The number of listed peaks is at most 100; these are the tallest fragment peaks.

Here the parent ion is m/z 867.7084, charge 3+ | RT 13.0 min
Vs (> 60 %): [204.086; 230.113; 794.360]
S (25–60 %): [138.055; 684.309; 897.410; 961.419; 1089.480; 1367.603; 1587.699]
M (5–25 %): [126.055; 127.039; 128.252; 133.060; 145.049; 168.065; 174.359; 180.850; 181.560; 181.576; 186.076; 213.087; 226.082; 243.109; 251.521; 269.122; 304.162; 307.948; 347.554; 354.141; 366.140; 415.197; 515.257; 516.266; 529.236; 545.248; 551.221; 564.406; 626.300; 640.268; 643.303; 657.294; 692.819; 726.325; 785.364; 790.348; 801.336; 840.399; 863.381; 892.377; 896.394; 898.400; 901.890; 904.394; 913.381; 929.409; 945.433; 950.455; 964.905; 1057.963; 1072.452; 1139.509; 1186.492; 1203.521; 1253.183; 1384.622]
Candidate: ASQQNQSGPSGNNQNQGNM(ox)QREPN (very high)
Modified residues: oxidation on M19 | Formula: C98H157N39O43S | Monoisotopic mass: 2600.1018 Da | Precursor mass error: +0.6 ppm | Intensity explained: 41% | Backbone bonds with an ion: 15 of 23 | From protein: TAR DNA-binding protein 43 (TARDBP, Q13148) | Protein positions: 341-364 | Protein's organism: Homo sapiens | Neutral mass: 2600.103 Da | Peptide ends: one end was not made by the enzyme
Fragment assignments: y1 = 133.06 | y2-NH3 = 213.09 | y2 = 230.11 | b3-H2O = 269.12 | b4 = 415.20 | y4 = 515.26 | b5 = 529.24 | y9 2+ = 545.25 | y5-NH3 = 626.30 | b6-NH3 = 640.27 | y5 = 643.30 | b6 = 657.29 | b7-H2O = 726.33 | y6 = 790.35 | b8 = 801.34 | y7-CH4SO = 840.40 | y16-NH3 2+ = 892.38 | y8-CH4SO = 897.41 | b9 = 898.40 | y7 = 904.39 | y17 2+ = 929.41 | y8 = 961.42 | y9-NH3 = 1072.45 | y9 = 1089.48 | b22 2+ = 1186.49 | y10 = 1203.52

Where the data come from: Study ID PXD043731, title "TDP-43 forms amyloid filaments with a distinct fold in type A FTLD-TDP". The sample was sourced from Homo sapiens. Digestion of the proteins employed chymotrypsin. MS2 spectra: HCD, acquired on Orbitrap Eclipse.